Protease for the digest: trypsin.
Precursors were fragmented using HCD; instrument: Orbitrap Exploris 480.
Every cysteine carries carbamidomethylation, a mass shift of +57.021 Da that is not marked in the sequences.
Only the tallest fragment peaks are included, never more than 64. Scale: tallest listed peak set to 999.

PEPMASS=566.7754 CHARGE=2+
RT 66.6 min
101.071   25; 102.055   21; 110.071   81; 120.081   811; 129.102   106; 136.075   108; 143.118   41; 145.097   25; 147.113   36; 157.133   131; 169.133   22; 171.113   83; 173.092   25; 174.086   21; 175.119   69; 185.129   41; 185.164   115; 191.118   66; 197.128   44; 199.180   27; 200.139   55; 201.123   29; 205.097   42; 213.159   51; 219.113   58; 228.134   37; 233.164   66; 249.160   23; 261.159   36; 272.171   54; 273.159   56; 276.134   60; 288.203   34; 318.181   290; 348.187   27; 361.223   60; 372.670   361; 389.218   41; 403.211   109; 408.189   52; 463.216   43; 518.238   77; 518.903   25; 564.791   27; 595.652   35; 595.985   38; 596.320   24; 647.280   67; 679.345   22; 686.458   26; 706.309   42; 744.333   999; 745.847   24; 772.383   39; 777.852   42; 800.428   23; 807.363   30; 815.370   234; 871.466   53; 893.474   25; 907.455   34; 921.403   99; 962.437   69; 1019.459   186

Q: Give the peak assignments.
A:
| m/z | ion |
|---|---|
| 175.119 | y1 +R |
| 272.171 | y2 +P |
| 403.211 | y3 +M |
| 518.238 | y4 +D |
| 647.280 | y5 +E |
| 744.333 | y6 +P |
| 372.670 | y6++ |
| 815.370 | y7 +A |
| 408.189 | y7++ |
| 962.437 | y8 +F |
| 1019.459 | y9 +G |
| 171.113 | b2 +LG |
| 318.181 | b3 +F |
| 389.218 | b4 +A |
| 143.118 | a2 |
| 361.223 | a4 |
| 191.118 | internal FA-CO |
| 205.097 | internal GF |
| 219.113 | internal FA |
| 276.134 | internal GFA |
| 102.055 | imm(E) |
| 120.081 | imm(F) |

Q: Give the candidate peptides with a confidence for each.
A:
- LGFAPEDMPR, probability 99%

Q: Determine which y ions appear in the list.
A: y1, y2, y3, y4, y5, y6, y7, y8 and y9.

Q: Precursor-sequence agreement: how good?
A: The expected m/z is 566.7764, making the error -1.8 ppm.